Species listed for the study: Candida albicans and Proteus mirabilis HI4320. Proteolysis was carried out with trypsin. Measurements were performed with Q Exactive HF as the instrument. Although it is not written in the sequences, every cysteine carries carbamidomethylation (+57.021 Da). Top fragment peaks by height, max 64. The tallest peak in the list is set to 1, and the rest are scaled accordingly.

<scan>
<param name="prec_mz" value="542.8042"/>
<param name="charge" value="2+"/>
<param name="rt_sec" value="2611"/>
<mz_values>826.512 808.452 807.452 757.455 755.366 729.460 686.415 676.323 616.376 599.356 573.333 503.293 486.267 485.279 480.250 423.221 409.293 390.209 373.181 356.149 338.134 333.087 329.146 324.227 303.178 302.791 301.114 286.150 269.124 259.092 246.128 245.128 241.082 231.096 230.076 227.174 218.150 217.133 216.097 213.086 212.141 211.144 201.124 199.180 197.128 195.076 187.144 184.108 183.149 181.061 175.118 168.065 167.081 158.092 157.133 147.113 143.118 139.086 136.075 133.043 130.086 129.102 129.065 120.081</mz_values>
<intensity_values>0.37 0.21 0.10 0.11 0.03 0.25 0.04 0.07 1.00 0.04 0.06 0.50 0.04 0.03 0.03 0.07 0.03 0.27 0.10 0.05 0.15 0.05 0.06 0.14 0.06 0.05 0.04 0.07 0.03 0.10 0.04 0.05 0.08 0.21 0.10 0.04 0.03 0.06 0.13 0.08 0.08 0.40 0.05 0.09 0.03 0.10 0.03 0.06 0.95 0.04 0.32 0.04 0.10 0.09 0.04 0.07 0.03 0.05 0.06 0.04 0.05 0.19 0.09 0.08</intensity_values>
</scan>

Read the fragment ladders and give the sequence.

The precursor ion at m/z 542.8042 carries charge 2+, so its neutral mass is 1083.594 Da.

The y ions, taken from the C-terminus, build up from water plus a proton (19.018):
y1 175.118: +156.100 = R
y2 303.178: +128.060 = Q
y3 390.209: +87.031 = S
y4 503.293: +113.084 = L/I
y5 616.376: +113.083 = L/I
y6 729.460: +113.084 = L/I
y7 826.512: +97.052 = P
The whole peptide (MH+) lies 258.09 above the last y ion, matching a gap consistent with E + E

Sequence with mass gaps: [258.09]PLLLSQR. Any L could be I.

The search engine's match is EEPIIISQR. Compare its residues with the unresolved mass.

258.09 Da is EE, whose residues add up to 258.085.
The peptide's calculated mass is 1083.592 Da.

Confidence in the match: almost certain, 99%
Assignments:
158.092  y1-17
175.118  y1
183.149  int(PI-28)
199.180  int(II-28)
201.124  int(IS)
211.144  int(PI)
216.097  int(SQ)
227.174  int(II)
231.096  a2
241.082  b2-18
259.092  b2
286.150  y2-17
303.178  y2
324.227  int(PII)
338.134  b3-18
373.181  y3-17
390.209  y3
485.279  y4-18
486.267  y4-17
503.293  y4
599.356  y5-17
616.376  y5
729.460  y6
826.512  y7